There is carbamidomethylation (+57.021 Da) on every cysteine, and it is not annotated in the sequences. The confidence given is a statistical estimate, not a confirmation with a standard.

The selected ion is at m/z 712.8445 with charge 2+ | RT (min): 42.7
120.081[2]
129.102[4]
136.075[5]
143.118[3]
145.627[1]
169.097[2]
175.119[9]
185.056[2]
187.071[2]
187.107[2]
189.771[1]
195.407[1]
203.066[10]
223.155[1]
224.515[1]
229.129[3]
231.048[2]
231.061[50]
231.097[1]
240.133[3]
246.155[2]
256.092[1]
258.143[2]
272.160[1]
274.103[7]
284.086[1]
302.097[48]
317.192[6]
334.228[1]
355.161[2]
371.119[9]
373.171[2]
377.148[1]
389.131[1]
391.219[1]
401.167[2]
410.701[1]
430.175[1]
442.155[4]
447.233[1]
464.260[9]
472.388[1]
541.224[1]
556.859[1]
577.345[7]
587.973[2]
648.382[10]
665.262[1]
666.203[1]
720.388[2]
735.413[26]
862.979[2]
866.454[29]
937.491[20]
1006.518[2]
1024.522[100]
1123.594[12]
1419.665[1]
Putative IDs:
* DDAVSAMSALFAAR: confident, 99%
Mods: none | Molecular formula: C60H97N17O21S | Bond coverage: 12 of 13 | Measured neutral mass: 1423.674 Da | Order not fixed by the main ion series: none
Ion assignments: immonium F at 120.081 | internal-VS-H2O at 169.097 | y1 at 175.119 | internal-DA at 187.071 | internal-VS at 187.107 | a2 at 203.066 | y2-NH3 at 229.129 | b2 at 231.061 | internal-AVS-H2O at 240.133 | y2 at 246.155 | internal-AVS at 258.143 | internal-SAL at 272.160 | a3 at 274.103 | b3-H2O at 284.086 | b3 at 302.097 | y3 at 317.192 | a4 at 373.171 | internal-SAMS at 377.148 | b4 at 401.167 | y4-NH3 at 447.233 | y4 at 464.260 | b6-H2O at 541.224 | y5 at 577.345 | y6 at 648.382 | y7 at 735.413 | y8 at 866.454 | y9 at 937.491 | y10-H2O at 1006.518 | y10 at 1024.522 | y11 at 1123.594

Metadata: Digestion of the proteins employed trypsin. The measurements were made on Orbitrap Fusion.